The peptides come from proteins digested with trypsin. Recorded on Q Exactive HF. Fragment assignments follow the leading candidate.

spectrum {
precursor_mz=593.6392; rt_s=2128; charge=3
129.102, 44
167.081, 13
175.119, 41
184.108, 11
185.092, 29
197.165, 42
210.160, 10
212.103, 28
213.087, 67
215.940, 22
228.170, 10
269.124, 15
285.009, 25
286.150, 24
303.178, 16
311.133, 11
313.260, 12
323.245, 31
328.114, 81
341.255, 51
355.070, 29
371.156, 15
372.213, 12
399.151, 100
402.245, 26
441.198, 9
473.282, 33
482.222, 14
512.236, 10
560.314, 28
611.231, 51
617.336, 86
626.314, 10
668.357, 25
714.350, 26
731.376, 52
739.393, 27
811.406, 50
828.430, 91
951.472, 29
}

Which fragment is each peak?
internal PDDA at 399.15 | y8 at 828.43 | y6 at 617.34 | internal PDD at 328.11 | internal PD at 213.09 | y7 at 731.38 | internal PDDAPD at 611.23 | b3 at 341.26 | y8-NH3 at 811.41 | y1 at 175.12 | y4 at 473.28 | b3-H2O at 323.25 | b9 at 951.47 | internal PD-CO at 185.09 | y5 at 560.31 | internal PN at 212.10 | b7 at 739.39 | y3 at 402.25 | y7-NH3 at 714.35 | b6 at 668.36 | y2-NH3 at 286.15 | y2 at 303.18 | internal PNG at 269.12 | a3 at 313.26 | internal PN-CO at 184.11 | b2-H2O at 210.16 | b2 at 228.17 | internal IPDD at 441.20

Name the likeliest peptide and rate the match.
1. KVIPDDAPDPNGSAVQR, 99%